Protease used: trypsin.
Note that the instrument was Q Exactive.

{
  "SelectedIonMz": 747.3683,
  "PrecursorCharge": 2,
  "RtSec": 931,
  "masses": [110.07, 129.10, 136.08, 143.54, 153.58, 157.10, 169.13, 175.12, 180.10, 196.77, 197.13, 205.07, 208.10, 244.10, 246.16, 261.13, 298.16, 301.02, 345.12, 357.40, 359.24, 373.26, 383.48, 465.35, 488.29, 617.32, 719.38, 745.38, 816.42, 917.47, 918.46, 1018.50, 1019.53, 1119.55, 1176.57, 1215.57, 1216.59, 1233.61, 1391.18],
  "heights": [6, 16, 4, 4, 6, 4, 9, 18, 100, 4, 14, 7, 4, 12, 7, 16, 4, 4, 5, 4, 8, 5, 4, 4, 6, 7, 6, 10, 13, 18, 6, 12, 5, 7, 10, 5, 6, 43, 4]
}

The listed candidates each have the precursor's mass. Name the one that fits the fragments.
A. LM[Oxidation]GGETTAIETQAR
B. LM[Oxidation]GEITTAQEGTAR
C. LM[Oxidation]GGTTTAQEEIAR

Candidate C: LM[Oxidation]GGTTTAQEEIAR.

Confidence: 99%
What each peak is: 1233.61 = y12, 175.12 = y1, 917.47 = y8, 261.13 = b2, 197.13 = b2-CH4SO, 816.42 = y7, 1018.50 = y9, 745.38 = y6, 1176.57 = y11, 359.24 = y3, 1119.55 = y10, 205.07 = int. M[Oxidation]G, 617.32 = y5, 246.16 = y2, 488.29 = y4, 1216.59 = y12-NH3